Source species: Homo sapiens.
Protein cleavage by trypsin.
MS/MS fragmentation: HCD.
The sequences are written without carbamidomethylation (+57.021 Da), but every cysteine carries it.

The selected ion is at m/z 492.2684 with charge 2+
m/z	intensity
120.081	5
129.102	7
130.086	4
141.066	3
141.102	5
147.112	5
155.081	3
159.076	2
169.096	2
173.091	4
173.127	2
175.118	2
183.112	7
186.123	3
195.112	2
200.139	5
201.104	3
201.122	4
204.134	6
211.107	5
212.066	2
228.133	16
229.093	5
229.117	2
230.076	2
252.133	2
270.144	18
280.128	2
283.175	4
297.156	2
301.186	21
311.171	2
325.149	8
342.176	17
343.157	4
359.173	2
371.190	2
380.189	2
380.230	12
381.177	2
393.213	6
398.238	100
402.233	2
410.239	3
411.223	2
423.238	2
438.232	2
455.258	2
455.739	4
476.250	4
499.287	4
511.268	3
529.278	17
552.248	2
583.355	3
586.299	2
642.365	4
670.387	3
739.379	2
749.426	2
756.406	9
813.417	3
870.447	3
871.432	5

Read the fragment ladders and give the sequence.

The precursor at m/z 492.2684 with charge 2+ has a neutral mass of 982.522 Da.

With water plus a proton (19.018) as the starting point, the y ladder from the C-terminus reads:
y1 147.112: +128.094 = K
y2 204.134: +57.022 = G
y3 301.186: +97.052 = P
y4 398.238: +97.052 = P
y5 529.278: +131.040 = M
y6 642.365: +113.087 = L/I
y7 756.406: +114.041 = N
y8 870.447: +114.041 = N
Last y -> MH+ (whole peptide): 113.08 = L/I

b ions read from the N-terminal end; the starting point is a proton (1.007):
b2 228.133: +227.126 = a gap that could be A + R, or L/I + N, or Q + V
b3 342.176: +114.043 = N
b4 455.258: +113.082 = L/I
b5 586.299: +131.041 = M

Matched peptide: INNLMPPGK. Calculated mass: 982.527 Da. Caveat: nothing in these steps tells L from I.

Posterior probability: 99%
Labelled peaks: 129.10 [y1-H2O], 130.09 [y1-NH3], 147.11 [y1], 155.08 [int. PG], 186.12 [y2-H2O], 195.11 [int. PP], 200.14 [a2], 204.13 [y2], 211.11 [b2-NH3], 228.13 [b2], 229.09 [int. NN], 252.13 [int. PPG], 283.18 [y3-H2O], 301.19 [y3], 325.15 [b3-NH3], 342.18 [b3], 359.17 [int. NLM], 380.23 [y4-H2O], 398.24 [y4], 438.23 [b4-NH3], 455.26 [b4], 529.28 [y5], 586.30 [b5], 642.37 [y6], 739.38 [y7-NH3], 756.41 [y7], 870.45 [y8]